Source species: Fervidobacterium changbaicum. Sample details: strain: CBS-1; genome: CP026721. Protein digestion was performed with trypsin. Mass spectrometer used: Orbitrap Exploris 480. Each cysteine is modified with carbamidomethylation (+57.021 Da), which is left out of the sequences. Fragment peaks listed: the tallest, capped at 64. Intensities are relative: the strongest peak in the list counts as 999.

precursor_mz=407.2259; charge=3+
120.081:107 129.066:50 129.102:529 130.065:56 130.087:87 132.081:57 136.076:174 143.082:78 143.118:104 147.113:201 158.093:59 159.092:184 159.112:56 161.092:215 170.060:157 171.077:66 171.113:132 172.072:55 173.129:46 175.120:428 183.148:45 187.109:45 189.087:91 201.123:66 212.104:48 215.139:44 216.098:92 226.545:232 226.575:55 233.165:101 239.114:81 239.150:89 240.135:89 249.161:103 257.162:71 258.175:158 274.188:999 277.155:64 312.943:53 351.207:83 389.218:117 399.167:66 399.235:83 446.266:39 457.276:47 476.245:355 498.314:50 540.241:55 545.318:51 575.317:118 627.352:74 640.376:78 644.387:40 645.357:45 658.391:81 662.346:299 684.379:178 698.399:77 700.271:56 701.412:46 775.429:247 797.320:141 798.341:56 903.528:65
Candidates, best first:
- TSQKLSVSDVR	very strong, 99%
Theoretical neutral mass: 1218.6568 Da
Precursor error: -0.8 ppm
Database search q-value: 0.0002
From protein: Protein-export membrane protein SecF (secF, A0ABX5QS89)
Peak identities:
  158.093 y_1-NH3
  159.112 internal-SV-CO
  161.092 a_2
  171.077 b_2-H2O
  173.129 internal-LS-CO
  175.120 y_1
  187.109 internal-SV
  189.087 b_2
  201.123 internal-LS
  216.098 internal-SQ
  257.162 y_2-NH3
  274.188 y_2
  389.218 y_3
  457.276 internal-SQKL
  476.245 y_4
  575.317 y_5
  627.352 b_6-H2O
  645.357 b_6
  662.346 y_6
  775.429 y_7
  903.528 y_8